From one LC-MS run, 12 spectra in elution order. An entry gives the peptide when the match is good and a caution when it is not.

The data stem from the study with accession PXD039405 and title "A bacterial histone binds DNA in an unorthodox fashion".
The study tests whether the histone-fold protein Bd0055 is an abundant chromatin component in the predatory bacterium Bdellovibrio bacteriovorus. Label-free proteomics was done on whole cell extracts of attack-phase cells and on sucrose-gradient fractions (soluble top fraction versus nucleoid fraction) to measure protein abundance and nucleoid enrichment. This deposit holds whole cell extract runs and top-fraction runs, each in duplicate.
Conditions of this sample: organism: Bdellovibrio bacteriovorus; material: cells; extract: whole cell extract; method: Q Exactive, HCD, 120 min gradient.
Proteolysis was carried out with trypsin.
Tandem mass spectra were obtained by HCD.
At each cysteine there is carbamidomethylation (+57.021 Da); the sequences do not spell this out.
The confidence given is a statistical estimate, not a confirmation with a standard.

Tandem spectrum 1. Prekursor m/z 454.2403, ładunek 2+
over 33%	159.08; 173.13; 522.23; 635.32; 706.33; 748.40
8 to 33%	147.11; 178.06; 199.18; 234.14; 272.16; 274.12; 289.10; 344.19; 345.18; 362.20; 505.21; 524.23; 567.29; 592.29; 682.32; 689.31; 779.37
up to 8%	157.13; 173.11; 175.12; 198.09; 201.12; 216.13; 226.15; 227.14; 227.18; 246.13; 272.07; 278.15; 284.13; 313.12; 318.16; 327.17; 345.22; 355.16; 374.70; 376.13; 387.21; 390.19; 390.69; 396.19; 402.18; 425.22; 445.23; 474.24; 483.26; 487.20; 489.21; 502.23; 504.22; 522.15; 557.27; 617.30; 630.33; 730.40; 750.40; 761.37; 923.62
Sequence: SALICQSK with an M+1 precursor - 99%
What each peak is: y4 (522.23) | y5 (635.32) | y6 (748.40) | b2 (159.08) | int(LI-CO) (199.18) | int(CQ) (289.10) | b3 (272.16) | y3 (362.20) | y1 (147.11) | y3-NH3 (345.18) | y2 (234.14) | y4-NH3 (505.21) | y3-H2O (344.19) | int(IC) (274.12) | y4-H2O (504.22) | int(CQS) (376.13) | int(LIC) (387.21) | int(ICQ) (402.18) | y6++ (374.70) | int(LI) (227.18) | y5++ (318.16) | y6-H2O (730.40) | int(IC-CO) (246.13) | y2-H2O (216.13) | p-NH3++ (445.23)

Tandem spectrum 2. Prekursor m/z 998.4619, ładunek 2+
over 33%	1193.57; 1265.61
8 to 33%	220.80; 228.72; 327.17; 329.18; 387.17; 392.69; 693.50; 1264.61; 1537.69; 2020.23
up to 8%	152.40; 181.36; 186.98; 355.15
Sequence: APSAMSADAPPETPEEAAPR with an M+1 precursor - 60% / something unlisted - 40%
What each peak is: y11 (1193.57) | y12 13C (1265.61) | y12 (1264.61) | y15 (1537.69) | int(PSAM) (387.17) | b4 (327.17)

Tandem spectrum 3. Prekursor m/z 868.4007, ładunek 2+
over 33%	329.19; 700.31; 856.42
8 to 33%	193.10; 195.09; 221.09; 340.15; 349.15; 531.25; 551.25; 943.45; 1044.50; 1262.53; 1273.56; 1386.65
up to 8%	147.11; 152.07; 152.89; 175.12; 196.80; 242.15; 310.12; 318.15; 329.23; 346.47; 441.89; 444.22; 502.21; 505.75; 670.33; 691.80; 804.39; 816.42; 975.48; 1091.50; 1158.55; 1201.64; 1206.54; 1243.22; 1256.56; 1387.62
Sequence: GYQLDNTSPLDSDPGR with an M+1 precursor - 99%
What each peak is: y3 (329.19) | y8 (856.42) | b3 (349.15) | y12 (1273.56) | y9 (943.45) | y10 (1044.50) | a2 (193.10) | y5 (531.25) | y13 (1386.65) | b2 (221.09) | y11 (1158.55) | y1 (175.12) | int(QL) (242.15) | y4 (444.22)

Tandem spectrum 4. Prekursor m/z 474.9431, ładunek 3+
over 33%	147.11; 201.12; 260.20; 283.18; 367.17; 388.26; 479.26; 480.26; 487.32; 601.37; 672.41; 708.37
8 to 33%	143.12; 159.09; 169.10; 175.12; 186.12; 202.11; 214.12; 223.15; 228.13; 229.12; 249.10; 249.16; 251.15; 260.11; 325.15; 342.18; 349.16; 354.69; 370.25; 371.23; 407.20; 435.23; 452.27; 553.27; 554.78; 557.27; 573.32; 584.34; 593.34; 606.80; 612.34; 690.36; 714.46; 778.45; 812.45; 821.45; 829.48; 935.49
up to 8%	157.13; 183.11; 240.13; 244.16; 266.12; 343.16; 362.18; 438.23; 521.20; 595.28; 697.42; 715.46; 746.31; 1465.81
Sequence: TQHLIDLNVQLK with an M+1 precursor - 99%
What each peak is: b3 (367.17) | b6 (708.37) | b4 (480.26) | y5 (601.37) | int(HLID) (479.26) | y4 (487.32) | y2 (260.20) | y3 (388.26) | int(ID-CO) (201.12) | y1 (147.11) | int(NV-CO) (186.12) | y3-NH3 (371.23) | y7 (829.48) | int(HL) (251.15) | y5-NH3 (584.34) | y3-H2O (370.25) | int(LN) (228.13) | y7-NH3 (812.45) | int(NVQ) (342.18) | b5 (593.34) | b3-H2O (349.16) | b6-H2O (690.36) | b6++ (354.69) | y6 (714.46) | int(NV) (214.12) | int(ID) (229.12) | b7 (821.45) | int(HL-CO) (223.15) | b8 (935.49) | y4++ (244.16) | int(QH) (266.12) | int(DLN) (343.16) | y6-NH3 (697.42)

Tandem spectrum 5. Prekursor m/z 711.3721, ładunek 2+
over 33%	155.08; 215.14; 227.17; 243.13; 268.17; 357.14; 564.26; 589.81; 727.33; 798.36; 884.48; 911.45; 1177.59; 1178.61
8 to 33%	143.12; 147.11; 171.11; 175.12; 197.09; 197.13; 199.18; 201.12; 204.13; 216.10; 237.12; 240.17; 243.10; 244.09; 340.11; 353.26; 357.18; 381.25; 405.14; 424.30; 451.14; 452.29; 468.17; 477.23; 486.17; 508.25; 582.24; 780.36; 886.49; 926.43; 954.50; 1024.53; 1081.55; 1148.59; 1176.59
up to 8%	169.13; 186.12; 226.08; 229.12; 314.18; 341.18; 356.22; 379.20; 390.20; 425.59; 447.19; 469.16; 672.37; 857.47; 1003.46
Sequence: IEPGLLAYSSGEGK with an M+1 precursor - 99%
What each peak is: y8 (798.36) | int(PGL) (268.17) | y12 (1178.61) | y7 (727.33) | y9 (911.45) | y12++ (589.81) | a2 (215.14) | int(PG) (155.08) | y6 (564.26) | int(LL) (227.17) | b2 (243.13) | y11 (1081.55) | int(LL-CO) (199.18) | int(GL-CO) (143.12) | int(PGLL) (381.25) | y2 (204.13) | int(PGLLA) (452.29) | y10 (1024.53) | int(GL) (171.11) | y1 (147.11) | int(GEG) (244.09) | y8-H2O (780.36) | y5 (477.23) | y4 (390.20) | int(GEG-H2O) (226.08) | b4-H2O (379.20) | b8 (857.47) | y2-H2O (186.12)

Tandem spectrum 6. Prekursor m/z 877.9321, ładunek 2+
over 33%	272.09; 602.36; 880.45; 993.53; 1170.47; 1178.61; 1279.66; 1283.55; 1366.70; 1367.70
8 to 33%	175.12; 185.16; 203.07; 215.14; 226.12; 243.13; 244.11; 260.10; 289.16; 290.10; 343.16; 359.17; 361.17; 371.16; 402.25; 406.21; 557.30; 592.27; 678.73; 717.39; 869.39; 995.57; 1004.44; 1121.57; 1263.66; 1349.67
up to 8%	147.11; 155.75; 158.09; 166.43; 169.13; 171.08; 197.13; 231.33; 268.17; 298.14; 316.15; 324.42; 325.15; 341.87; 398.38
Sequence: SN[+0.9840]SVSTGQIYDTVLNR - 90%
What each peak is: y12 13C (1367.70) | y7 (880.45) | y12 (1366.70) | y10 (1178.61) | y11 (1279.66) | y8 (993.53) | y5 (602.36) | b3-H2O (272.09) | b4-H2O (371.16) | b3 (290.10) | y1 (175.12) | y12-NH3 (1349.67) | y6 (717.39) | y3 (402.25) | y2 (289.16) | b2 (203.07) | y1-NH3 (158.09)

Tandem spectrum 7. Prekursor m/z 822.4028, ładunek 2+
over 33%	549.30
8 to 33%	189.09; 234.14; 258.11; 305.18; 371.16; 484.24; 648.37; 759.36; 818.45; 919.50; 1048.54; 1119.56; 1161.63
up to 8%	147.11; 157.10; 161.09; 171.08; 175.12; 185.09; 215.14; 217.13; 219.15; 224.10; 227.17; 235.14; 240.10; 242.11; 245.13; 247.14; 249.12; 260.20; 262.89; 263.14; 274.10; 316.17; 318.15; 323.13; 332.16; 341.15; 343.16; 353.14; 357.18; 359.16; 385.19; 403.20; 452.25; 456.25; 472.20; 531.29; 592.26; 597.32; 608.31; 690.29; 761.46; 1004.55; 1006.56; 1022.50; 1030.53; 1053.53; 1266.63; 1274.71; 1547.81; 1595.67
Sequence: TSSTFDDQLVPFASK with an M+1 precursor - 99%
What each peak is: y5 (549.30) | y3 (305.18) | y6 (648.37) | y2 (234.14) | y10 (1119.56) | b3-H2O (258.11) | b2 (189.09) | int(DQLV) (456.25) | int(PF) (245.13) | a2 (161.09) | y5-H2O (531.29) | int(PF-CO) (217.13) | y7 (761.46) | y11 (1266.63) | y4 (452.25) | y9 (1004.55) | int(PFA) (316.17) | b4-H2O (359.16) | y1 (147.11) | int(TF) (249.12) | int(DDQL) (472.20) | b2-H2O (171.08) | int(PFAS) (403.20) | int(DQL) (357.18)

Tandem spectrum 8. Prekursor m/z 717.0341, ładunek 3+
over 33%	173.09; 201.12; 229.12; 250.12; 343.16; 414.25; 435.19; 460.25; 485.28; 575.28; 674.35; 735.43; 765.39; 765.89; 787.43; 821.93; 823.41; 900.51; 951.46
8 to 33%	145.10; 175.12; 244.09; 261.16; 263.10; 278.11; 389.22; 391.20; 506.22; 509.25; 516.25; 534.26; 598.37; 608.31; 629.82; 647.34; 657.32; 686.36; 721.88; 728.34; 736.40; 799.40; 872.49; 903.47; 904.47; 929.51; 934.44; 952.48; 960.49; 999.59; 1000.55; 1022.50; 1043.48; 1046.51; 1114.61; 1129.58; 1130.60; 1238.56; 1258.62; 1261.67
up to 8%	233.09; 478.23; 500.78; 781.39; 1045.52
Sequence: DINYLSALEEAGHHIAPAAR with an M+1 precursor - 99%
What each peak is: a2 (201.12) | b3 (343.16) | y15++ 13C (765.89) | y15++ (765.39) | b15-H2O++ (823.41) | y4 (414.25) | y5 (485.28) | y7 (735.43) | b2 (229.12) | y16++ (821.93) | int(NY-CO) (250.12) | y9 (929.51) | y10 (1000.55) | y6 (598.37) | y14++ (721.88) | y12 (1258.62) | y13++ (686.36) | b4 (506.22) | y18++ (960.49) | int(NY) (278.11) | y12++ (629.82) | y1 (175.12) | y8 (872.49) | y17++ (903.47) | int(INY) (391.20) | y11 (1129.58) | y10++ (500.78) | a4 (478.23)

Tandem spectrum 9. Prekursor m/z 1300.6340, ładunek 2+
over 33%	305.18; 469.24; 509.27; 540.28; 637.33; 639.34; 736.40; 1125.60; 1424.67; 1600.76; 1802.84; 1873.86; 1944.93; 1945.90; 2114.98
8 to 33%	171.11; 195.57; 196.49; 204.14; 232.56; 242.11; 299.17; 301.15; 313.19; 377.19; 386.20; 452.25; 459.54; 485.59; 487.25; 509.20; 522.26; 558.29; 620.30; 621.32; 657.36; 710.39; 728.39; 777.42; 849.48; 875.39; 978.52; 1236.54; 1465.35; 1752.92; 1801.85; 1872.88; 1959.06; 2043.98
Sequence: ATSAGVAVAASNGTW[+15.9949]DFELVQGFTGK - 70% / something unlisted - 30%
What each peak is: y6 (637.33) | y5 (509.27) | b7-H2O (540.28) | y7 (736.40) | y3 (305.18) | y10 (1125.60) | b20-H2O (1945.90) | b8-H2O (639.34) | b6-H2O (469.24) | y12-H2O (1424.67) | y14 (1600.76) | y6-NH3 (620.30) | y8 (849.48) | b6 (487.25) | b7 (558.29) | b8 (657.36) | y9 (978.52) | b9 (728.39) | y16 (1801.85) | y17 (1872.88) | b9-H2O (710.39) | y4 (452.25) | int(AVAA) (313.19) | int(AGVA) (299.17) | y2 (204.14) | b3-H2O (242.11) | int(VA) (171.11)

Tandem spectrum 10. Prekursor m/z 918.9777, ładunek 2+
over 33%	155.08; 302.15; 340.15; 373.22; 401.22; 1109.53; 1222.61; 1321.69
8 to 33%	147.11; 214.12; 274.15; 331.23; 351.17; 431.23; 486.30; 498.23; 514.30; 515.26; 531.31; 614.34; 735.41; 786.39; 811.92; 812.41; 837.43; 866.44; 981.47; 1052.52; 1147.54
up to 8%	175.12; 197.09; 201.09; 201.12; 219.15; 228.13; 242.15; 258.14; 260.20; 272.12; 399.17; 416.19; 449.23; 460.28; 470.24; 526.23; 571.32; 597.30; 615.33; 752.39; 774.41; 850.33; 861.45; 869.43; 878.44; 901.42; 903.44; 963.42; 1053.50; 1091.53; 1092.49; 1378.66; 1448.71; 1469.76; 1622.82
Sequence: VNPGFVLGADMGFAEAIK with an M+1 precursor - 98%
What each peak is: y11 (1109.53) | y12 (1222.61) | int(PGF) (302.15) | int(PGFV) (401.22) | int(PG) (155.08) | y13 (1321.69) | y9 (981.47) | y8 (866.44) | y7 (735.41) | y10 (1052.52) | b5-NH3 (498.23) | int(PGFVL) (514.30) | b2 (214.12) | b6 (614.34) | y1 (147.11) | y5 (531.31) | b5 (515.26) | y16++ (811.92) | b4-NH3 (351.17) | y3 (331.23) | b6-NH3 (597.30) | y16 (1622.82) | int(AEA) (272.12) | int(PGFVLG) (571.32) | y2 (260.20) | y4 (460.28) | int(NPGF) (416.19) | int(AE) (201.09) | int(LGA) (242.15) | y11-H2O (1091.53) | y11-NH3 (1092.49) | b2-NH3 (197.09)

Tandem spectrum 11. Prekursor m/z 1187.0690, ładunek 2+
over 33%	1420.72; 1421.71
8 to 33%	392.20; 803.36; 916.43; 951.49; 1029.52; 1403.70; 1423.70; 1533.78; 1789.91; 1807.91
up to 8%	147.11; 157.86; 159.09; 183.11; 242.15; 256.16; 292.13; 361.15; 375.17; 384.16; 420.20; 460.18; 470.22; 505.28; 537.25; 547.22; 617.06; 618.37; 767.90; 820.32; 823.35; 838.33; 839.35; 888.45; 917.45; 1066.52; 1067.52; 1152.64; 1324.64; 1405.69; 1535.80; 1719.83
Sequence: AGYSWSGEIPSGLDGFELLNMK with an M+2 precursor - 90%
What each peak is: y13 13C (1421.71) | y13 (1420.72) | y8 (951.49) | y13-NH3 (1403.70) | y14 (1533.78) | y3 (392.20) | y16 (1719.83) | b8 (838.33) | int(PSGLD) (470.22) | y9 13C (1067.52) | imm. W (159.09) | y5 (618.37) | y4 (505.28) | b5-H2O (547.22) | int(WSGE) (460.18) | y9 (1066.52) | b8-H2O (820.32) | y1 (147.11) | y3-NH3 (375.17) | b4-H2O (361.15) | b3 (292.13)

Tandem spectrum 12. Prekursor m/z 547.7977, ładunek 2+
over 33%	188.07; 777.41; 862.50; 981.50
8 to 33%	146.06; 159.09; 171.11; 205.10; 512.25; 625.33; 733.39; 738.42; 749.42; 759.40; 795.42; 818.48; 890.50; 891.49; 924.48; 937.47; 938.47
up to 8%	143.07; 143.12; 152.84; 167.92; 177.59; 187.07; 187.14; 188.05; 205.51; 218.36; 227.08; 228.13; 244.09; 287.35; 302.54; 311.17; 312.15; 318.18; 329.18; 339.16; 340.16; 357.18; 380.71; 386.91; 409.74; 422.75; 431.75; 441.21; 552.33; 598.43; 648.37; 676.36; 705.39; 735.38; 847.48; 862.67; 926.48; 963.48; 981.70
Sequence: none found